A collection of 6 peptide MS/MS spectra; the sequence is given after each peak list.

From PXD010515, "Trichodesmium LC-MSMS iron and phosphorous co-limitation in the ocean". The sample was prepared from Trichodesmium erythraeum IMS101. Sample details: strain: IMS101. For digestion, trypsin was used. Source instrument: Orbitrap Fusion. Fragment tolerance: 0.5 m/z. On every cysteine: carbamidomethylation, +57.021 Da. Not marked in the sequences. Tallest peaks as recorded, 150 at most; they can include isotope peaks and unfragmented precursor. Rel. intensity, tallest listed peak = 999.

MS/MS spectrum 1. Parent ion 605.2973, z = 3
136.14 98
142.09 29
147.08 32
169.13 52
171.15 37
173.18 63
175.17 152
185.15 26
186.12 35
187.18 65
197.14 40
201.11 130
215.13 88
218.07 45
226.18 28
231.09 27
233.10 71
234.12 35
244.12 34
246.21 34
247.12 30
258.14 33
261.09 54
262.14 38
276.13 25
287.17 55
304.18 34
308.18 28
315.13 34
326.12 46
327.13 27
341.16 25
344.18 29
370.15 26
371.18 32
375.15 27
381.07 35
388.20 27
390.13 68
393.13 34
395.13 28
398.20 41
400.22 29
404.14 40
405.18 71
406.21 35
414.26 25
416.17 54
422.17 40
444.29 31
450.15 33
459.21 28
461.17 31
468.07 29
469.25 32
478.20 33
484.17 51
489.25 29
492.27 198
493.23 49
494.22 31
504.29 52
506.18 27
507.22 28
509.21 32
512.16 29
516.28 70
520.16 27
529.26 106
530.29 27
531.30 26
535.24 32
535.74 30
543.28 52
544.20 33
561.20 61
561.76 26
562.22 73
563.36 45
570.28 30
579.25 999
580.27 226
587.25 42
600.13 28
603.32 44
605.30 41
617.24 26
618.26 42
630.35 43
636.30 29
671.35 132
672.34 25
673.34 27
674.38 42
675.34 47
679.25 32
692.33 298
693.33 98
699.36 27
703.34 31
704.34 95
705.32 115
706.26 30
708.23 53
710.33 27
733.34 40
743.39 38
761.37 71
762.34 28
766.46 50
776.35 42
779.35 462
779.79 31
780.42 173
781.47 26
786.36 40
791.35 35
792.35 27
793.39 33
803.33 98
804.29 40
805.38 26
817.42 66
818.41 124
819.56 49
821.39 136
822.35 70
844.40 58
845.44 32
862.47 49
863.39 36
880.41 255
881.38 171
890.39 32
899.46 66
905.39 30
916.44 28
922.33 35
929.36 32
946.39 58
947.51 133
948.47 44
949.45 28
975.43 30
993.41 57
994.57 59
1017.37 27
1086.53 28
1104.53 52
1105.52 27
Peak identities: 175.17 is y1 +R, 304.18 is y2 +E, 405.18 is y3 +T, 492.27 is y4 +S, 579.25 is y5 +S, 779.35 is y7 +SL, 880.41 is y8 +T, 215.13 is b2 +LT, 400.22 is b4 +GQ, 529.26 is b5 +E, 821.39 is b7 +YE, 705.32 is b13²⁺, 803.33 is b7-H2O, 187.18 is a2, 692.33 is y6 or b6, 136.14 is imm(Y), 493.23 is y4 13C, 530.29 is b5 13C, 580.27 is y5 13C, 822.35 is b7 13C, 881.38 is y8 13C
Peptide: LTGQEYELTSLSSTER
How sure: 99%
Alternatives: nothing close

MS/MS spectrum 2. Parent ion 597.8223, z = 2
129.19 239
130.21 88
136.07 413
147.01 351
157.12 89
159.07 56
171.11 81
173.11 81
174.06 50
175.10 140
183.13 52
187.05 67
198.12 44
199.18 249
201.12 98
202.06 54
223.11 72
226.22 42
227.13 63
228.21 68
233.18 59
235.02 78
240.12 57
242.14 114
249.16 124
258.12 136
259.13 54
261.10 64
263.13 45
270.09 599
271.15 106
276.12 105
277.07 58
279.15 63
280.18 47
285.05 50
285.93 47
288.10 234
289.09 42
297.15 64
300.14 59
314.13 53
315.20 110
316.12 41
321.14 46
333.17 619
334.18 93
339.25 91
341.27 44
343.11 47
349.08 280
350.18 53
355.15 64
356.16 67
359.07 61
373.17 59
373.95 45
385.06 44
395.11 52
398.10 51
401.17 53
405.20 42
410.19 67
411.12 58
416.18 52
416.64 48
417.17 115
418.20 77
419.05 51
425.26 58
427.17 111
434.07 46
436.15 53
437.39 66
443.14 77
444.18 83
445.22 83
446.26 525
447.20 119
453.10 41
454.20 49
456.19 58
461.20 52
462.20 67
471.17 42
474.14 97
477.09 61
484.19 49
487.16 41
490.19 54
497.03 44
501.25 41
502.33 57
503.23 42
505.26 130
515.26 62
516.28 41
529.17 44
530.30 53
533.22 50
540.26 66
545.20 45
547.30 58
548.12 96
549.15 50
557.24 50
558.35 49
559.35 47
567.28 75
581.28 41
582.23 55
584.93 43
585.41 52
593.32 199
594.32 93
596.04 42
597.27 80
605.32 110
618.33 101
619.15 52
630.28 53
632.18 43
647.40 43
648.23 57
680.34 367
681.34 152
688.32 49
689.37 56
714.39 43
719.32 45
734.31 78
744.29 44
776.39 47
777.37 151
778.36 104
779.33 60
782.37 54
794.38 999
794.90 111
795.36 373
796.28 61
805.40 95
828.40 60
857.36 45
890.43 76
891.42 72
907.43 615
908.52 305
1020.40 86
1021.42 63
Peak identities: 276.12 is y2 +EK, 333.17 is y3 +G, 446.26 is y4 +I, 593.32 is y5 +F, 680.34 is y6 +S, 794.38 is y7 +N, 907.43 is y8 +L, 175.10 is b2 +SS, 288.10 is b3 +L, 401.17 is b4 +L, 515.26 is b5 +N, 258.12 is y2-H2O, 315.20 is y3-H2O, 776.39 is y7-H2O, 777.37 is y7-NH3, 890.43 is y8-NH3, 157.12 is b2-H2O, 270.09 is b3-H2O, 147.01 is a2 or y1, 447.20 is y4 13C, 594.32 is y5 13C, 681.34 is y6 13C, 908.52 is y8 13C
Peptide: SSLLNSFIGEK
How sure: 99%
Alternatives: nothing close

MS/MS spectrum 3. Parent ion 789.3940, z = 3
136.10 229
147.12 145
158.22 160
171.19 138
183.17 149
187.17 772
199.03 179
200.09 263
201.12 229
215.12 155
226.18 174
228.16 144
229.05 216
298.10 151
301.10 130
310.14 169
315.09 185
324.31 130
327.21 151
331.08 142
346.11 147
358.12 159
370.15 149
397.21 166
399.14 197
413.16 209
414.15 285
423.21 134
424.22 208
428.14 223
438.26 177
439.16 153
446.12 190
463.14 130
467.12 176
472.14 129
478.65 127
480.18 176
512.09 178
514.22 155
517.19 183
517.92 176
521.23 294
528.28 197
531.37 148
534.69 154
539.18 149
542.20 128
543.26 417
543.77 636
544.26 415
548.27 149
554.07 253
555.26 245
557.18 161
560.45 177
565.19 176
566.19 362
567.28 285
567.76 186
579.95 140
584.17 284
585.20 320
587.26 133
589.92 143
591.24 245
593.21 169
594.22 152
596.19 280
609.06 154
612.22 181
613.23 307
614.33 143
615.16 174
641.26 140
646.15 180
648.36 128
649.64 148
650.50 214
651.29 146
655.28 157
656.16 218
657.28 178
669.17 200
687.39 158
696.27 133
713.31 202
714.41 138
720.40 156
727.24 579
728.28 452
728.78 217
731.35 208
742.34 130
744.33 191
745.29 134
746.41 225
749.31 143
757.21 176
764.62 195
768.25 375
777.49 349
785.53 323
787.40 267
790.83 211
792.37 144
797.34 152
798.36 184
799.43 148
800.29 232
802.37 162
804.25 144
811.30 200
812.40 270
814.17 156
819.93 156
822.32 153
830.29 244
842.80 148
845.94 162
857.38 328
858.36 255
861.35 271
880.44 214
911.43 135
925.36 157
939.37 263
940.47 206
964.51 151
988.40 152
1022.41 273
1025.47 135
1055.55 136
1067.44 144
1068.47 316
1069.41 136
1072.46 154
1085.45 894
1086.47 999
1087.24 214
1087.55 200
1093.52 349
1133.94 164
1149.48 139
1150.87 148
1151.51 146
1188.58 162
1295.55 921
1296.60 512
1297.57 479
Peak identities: 147.12 is y1 +K, 346.11 is y3 +AQ, 857.38 is y8, 988.40 is y9 +M, 1085.45 is y10 +P, 543.26 is y10²⁺, 1295.55 is y12 +PI, 648.36 is y12²⁺, 911.43 is y17²⁺, 215.12 is b2 +TI, 731.35 is b7, 585.20 is b11²⁺, 641.26 is b12²⁺ +I, 819.93 is b15²⁺ +PME, 187.17 is a2, 1296.60 is y12 13C
Peptide: TITDNDAINIPIPMEAHSSAQK
How sure: 90%
Alternatives: nothing close

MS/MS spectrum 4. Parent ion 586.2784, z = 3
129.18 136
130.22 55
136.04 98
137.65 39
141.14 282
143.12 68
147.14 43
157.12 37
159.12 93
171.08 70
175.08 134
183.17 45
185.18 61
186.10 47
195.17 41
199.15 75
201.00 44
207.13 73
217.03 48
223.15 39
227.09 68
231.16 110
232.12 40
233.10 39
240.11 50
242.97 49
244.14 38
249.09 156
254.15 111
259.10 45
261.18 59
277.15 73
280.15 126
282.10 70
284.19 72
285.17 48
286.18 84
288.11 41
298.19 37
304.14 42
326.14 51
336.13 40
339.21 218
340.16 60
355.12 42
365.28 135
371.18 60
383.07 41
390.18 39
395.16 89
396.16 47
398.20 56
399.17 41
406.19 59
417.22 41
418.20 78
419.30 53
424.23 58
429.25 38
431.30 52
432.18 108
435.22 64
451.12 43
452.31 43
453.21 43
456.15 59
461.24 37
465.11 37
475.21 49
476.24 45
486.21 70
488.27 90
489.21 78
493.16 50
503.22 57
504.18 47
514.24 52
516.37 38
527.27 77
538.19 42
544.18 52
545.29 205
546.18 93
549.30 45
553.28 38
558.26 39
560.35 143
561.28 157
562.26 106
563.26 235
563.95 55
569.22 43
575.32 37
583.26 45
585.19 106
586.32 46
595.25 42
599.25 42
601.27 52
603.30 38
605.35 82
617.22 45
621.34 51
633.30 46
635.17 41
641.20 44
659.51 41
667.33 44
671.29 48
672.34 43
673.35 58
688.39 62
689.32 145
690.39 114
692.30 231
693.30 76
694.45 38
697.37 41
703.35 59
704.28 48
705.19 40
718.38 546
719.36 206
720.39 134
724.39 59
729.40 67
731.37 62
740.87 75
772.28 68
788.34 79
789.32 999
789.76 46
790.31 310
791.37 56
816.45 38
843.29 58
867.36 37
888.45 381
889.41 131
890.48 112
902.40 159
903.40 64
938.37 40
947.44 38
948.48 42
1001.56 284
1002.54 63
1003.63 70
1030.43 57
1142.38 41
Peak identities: 175.08 is y1 +R, 304.14 is y2 +E, 432.18 is y3 +Q, 563.26 is y4 +M, 692.30 is y5 +E, 789.32 is y6 +P, 395.16 is y6²⁺, 902.40 is y7 +L, 1030.43 is y8 +K, 277.15 is b2 +EF, 424.23 is b3 +F, 286.18 is y2-H2O, 545.29 is y4-H2O, 718.38 is b12-H2O²⁺, 249.09 is a2, 693.30 is y5 13C, 903.40 is y7 13C
Peptide: EFFSSEKLPEMQER
How sure: 99%
Alternatives: nothing close

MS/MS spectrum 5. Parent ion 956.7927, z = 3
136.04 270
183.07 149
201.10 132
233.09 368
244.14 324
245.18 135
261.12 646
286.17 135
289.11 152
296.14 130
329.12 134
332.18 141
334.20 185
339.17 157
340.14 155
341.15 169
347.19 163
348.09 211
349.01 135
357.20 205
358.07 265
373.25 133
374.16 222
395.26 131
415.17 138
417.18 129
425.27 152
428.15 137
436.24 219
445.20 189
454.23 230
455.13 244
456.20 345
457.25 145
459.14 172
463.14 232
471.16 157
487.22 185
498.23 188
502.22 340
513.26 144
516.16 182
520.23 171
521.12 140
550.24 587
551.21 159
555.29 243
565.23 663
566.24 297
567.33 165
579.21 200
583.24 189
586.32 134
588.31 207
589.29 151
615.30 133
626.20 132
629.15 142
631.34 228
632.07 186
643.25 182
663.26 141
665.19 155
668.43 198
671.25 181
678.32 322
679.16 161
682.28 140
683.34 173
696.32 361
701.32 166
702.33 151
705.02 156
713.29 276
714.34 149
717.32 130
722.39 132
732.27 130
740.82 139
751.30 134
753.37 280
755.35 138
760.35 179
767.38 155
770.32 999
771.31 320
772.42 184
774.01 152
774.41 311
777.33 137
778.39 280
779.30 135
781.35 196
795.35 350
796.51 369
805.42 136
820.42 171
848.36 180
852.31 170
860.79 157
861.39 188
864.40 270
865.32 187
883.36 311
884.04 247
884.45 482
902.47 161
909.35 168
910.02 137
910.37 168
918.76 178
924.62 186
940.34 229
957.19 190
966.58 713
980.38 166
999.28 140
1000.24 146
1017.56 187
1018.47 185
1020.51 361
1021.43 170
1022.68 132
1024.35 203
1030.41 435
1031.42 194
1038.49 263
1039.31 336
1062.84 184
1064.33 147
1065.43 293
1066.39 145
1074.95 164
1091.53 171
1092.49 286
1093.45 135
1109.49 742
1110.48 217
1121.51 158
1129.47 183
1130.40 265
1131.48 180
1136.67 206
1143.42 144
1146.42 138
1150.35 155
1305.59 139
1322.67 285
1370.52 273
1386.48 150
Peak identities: 261.12 is y2 +NK, 348.09 is y3 +S, 463.14 is y4 +D, 550.24 is y5 +S, 713.29 is y6 +Y, 770.32 is y7 +G, 883.36 is y8 +L, 1030.41 is y9 +M(+15.99), 1129.47 is y10 +V, 980.38 is y17²⁺, 454.23 is b4, 583.24 is b5 +E, 696.32 is b6 +L, 795.35 is b7 +V, 909.35 is b8 +N, 1038.49 is b9 +E, 1109.49 is b10 +A, 244.14 is y2-NH3, 445.20 is y4-H2O, 678.32 is b6-H2O, 777.33 is b7-H2O, 778.39 is b7-NH3, 1020.51 is b9-H2O, 1091.53 is b10-H2O, 1092.49 is b10-NH3, 565.23 is b5-H2O or y10²⁺, 136.04 is imm(Y), 551.21 is y5 13C, 679.16 is b6-H2O 13C, 714.34 is y6 13C, 771.31 is y7 13C, 779.30 is b7-NH3 13C, 1031.42 is y9 13C, 1093.45 is b10-NH3 13C, 1110.48 is b10 13C
Peptide: EPINELVNEAPYLQEVM(+15.99)LGYSDSNK
How sure: 99%
Alternatives: nothing close

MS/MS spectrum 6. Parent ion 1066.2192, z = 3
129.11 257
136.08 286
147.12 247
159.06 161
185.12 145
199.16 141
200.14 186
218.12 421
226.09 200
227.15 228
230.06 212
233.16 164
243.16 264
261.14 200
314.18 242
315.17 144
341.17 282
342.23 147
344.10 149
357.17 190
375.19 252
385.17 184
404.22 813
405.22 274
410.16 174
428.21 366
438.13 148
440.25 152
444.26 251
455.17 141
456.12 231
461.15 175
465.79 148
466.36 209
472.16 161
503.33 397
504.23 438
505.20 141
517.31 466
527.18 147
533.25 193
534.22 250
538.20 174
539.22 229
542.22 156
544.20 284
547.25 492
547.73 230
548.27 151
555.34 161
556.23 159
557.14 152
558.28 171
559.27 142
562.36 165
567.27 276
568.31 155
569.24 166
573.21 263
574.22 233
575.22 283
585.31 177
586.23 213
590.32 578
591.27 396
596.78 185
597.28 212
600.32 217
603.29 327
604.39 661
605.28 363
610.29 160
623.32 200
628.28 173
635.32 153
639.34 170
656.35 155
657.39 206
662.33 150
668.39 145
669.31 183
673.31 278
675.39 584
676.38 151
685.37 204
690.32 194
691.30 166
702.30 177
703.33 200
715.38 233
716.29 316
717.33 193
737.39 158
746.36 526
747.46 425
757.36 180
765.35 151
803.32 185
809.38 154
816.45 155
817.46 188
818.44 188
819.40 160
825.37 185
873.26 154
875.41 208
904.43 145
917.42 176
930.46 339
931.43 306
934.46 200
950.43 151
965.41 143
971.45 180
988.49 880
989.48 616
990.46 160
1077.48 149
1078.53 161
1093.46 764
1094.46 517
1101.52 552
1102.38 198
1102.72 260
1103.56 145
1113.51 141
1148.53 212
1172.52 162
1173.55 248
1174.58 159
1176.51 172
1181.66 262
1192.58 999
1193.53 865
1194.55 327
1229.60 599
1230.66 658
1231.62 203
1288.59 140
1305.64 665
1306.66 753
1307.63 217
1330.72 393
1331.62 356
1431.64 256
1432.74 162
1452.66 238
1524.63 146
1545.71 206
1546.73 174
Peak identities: 147.12 is y1 +K, 218.12 is y2 +A, 404.22 is y3 +W, 517.31 is y4 +L, 604.39 is y5 +S, 675.39 is y6 +A, 746.36 is y7 +A, 988.49 is y9 +NQ, 1101.52 is y10 +I, 1229.60 is y12 +GA, 1330.72 is y13 +T, 1545.71 is y15 +NT, 375.19 is b3 +KFV, 503.33 is b5 +GA, 590.32 is b6 +S, 816.45 is b8 +PE, 930.46 is b9 +N, 465.79 is b9²⁺, 1093.46 is b10 +Y, 547.25 is b10²⁺, 1192.58 is b11 +V, 596.78 is b11²⁺, 1305.64 is b12 +I, 1452.66 is b13 +F, 129.11 is y1-H2O, 200.14 is y2-H2O, 657.39 is y6-H2O, 971.45 is y9-NH3, 357.17 is b3-H2O, 669.31 is b7-H2O, 562.36 is a6, 136.08 is imm(Y), 159.06 is imm(W), 405.22 is y3 13C, 676.38 is y6 13C, 989.48 is y9 13C, 1094.46 is b10 13C, 1102.38 is y10 13C, 1193.53 is b11 13C, 1331.62 is y13 13C, 1546.73 is y15 13C
Peptide: KFVGASPENYVIFAQNTTGAINQAASLWAK
How sure: 99%
Alternatives: nothing close